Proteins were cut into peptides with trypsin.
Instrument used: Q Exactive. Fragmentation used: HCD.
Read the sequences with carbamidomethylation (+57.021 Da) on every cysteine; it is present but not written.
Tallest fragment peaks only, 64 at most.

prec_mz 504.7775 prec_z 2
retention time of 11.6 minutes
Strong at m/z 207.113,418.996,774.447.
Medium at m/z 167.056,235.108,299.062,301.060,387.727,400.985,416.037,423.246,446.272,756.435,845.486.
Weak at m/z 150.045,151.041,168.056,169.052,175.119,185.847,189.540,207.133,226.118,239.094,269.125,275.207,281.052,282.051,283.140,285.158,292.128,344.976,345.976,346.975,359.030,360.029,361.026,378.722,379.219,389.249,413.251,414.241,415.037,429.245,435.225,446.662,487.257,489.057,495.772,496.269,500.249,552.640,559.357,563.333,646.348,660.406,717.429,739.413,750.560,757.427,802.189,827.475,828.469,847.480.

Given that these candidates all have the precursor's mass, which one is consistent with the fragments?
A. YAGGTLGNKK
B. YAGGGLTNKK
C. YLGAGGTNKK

Chosen: A (YAGGTLGNKK). Matching the b and y ions to the spectrum gives 12 for A, 10 for B and 4 for C.

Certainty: 99%
Assignments: 275.207 is y2+ | 389.249 is y3+ | 446.272 is y4+ | 559.357 is y5+ | 660.406 is y6+ | 717.429 is y7+ | 774.447 is y8+ | 387.727 is y8++ | 845.486 is y9+ | 423.246 is y9++ | 235.108 is b2+ | 292.128 is b3+ | 429.245 is y4-NH3+ | 756.435 is y8-H2O+ | 757.427 is y8-NH3+ | 378.722 is y8-H2O++ | 827.475 is y9-H2O+ | 414.241 is y9-H2O++ | 207.113 is a2+ | 495.772 is precursor-H2O++ | 496.269 is precursor-NH3++ | 285.158 is int(LGN) | 413.251 is int(LGNK)